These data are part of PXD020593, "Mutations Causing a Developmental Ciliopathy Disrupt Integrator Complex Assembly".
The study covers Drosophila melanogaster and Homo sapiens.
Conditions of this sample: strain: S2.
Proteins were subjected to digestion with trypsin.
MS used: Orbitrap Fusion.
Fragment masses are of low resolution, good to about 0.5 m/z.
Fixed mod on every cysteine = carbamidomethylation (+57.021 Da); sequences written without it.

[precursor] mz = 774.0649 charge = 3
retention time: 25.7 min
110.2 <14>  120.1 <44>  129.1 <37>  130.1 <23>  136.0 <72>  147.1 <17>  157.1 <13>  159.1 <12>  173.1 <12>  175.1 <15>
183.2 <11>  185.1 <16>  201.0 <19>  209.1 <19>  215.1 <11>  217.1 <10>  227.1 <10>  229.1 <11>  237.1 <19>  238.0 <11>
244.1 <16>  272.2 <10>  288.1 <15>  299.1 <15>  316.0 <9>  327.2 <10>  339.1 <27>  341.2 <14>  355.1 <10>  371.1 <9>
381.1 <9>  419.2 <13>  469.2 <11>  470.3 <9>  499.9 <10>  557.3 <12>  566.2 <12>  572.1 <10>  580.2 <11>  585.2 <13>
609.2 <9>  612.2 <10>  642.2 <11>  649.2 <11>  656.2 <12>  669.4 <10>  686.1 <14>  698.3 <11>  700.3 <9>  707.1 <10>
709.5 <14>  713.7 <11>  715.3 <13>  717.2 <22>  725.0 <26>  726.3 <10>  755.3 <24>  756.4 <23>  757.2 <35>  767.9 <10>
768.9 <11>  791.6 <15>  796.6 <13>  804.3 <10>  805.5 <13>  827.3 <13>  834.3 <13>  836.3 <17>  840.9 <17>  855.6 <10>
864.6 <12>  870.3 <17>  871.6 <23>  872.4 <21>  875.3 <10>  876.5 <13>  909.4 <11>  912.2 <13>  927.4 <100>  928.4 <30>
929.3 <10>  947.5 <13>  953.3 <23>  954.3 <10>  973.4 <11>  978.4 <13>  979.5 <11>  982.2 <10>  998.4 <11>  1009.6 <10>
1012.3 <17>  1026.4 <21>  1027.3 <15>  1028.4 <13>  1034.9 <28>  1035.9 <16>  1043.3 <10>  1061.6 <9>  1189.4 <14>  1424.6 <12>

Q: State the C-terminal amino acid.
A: Arginine, written R.

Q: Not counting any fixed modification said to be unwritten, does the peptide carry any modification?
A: The answer is no.

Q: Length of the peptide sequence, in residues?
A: Residue count: 23.

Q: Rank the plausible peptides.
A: LAIEAAAAEAADDESHPTGIVLR [98%]

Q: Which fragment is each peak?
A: y7 755.3, y16^2+ 840.9, y20^2+ 1012.3, b2 185.1, y1 175.1, y2 288.1, immonium H 110.2, y18^2+ 912.2, y19^2+ 947.5, a2 or y1-H2O 157.1, y17^2+ 876.5, y15^2+ 805.5, y5 557.3

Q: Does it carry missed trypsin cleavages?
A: There are none.

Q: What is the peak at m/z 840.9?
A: It is y16^2+ at m/z 840.9: the last 16 residues (AEAADDESHPTGIVLR), charge 2+.

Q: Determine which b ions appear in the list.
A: b2.

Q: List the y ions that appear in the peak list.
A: y1, y2, y5, y7, y15, y16, y17, y18, y19 and y20.